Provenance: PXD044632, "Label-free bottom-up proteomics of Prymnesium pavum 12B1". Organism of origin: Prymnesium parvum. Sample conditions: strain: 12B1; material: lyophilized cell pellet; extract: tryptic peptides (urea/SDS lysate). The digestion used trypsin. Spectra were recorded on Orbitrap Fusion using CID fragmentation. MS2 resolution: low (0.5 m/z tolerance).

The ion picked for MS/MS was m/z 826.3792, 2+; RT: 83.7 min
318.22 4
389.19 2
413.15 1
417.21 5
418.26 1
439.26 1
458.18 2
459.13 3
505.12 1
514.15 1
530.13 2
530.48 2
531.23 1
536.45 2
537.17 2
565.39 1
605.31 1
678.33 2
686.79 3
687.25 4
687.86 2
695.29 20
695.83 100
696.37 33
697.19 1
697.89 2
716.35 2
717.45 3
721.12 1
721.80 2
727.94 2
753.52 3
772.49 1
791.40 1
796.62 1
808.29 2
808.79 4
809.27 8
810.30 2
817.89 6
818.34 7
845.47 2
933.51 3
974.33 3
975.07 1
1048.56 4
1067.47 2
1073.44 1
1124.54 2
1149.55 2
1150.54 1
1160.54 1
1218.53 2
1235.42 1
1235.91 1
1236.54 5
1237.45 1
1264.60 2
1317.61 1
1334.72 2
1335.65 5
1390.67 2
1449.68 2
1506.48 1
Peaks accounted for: {"318.22": "y3 +NGK", "695.83": "y13²⁺"}
Leading candidate: FDPGSTDSEWIVNGK
Confidence in the match: 90%
PTMs: none; Calculated mass: 1650.7526 Da; Precursor mass error: -5.3 ppm; Explained intensity: 36%; Bond coverage: 2 of 14; From protein: Solute carrier family 5 member 8 (AB1Y20_003978, A0AB34J891); Measured neutral mass: 1650.744 Da